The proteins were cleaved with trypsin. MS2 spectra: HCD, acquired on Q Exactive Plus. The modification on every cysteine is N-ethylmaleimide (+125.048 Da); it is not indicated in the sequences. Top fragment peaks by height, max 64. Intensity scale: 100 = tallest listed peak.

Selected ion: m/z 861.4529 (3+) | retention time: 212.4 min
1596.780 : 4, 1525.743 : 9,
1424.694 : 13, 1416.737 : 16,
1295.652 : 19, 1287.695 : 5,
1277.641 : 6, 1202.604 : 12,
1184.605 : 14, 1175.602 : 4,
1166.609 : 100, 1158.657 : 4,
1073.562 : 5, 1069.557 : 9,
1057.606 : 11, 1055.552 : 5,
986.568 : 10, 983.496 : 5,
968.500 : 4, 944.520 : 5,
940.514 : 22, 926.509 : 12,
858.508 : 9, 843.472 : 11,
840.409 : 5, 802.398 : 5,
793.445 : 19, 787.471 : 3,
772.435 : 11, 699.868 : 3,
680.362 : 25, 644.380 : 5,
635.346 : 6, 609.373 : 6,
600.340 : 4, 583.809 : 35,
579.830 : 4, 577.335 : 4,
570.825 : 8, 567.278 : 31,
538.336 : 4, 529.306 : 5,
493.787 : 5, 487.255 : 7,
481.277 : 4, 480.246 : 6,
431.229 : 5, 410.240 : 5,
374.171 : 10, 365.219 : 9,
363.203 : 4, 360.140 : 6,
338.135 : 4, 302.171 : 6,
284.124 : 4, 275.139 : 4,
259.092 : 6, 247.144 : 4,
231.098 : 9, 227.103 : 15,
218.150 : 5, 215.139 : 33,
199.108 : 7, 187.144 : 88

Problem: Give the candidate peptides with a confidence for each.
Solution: TISFKPLAQATEEPEFLISDFAK (0.99)

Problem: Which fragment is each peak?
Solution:
* 1166.609 = y10
* 187.144 = a2
* 583.809 = y10^2+
* 215.139 = b2
* 567.278 = y5
* 680.362 = y6
* 940.514 = y8
* 793.445 = y7
* 1295.652 = y11
* 1416.737 = b13
* 227.103 = int. EP
* 1184.605 = y21^2+
* 1424.694 = y12
* 1057.606 = b10
* 374.171 = int. PEF
* 986.568 = b9
* 858.508 = b8
* 1069.557 = y9
* 1525.743 = y13
* 231.098 = int. TE
* 365.219 = y3
* 570.825 = b11-H2O^2+
* 487.255 = int. PEFL
* 199.108 = int. EP-CO
* 480.246 = y4
* 259.092 = int. EE
* 360.140 = int. TEE
* 1277.641 = y11-H2O
* 635.346 = b12-H2O^2+
* 302.171 = b3
* 529.306 = b10^2+
* 493.787 = b9^2+
* 1287.695 = b12
* 218.150 = y2
* 431.229 = b4-H2O
* 410.240 = int. PLAQ
* 1158.657 = b11
* 600.340 = int. PEFLI
* 577.335 = b5
* 481.277 = int. PLAQA
* 1175.602 = y21-H2O^2+
* 579.830 = b11^2+
* 1596.780 = y14
* 275.139 = y5-H2O^2+
* 363.203 = int. SFK
* 699.868 = b13-H2O^2+
* 787.471 = b7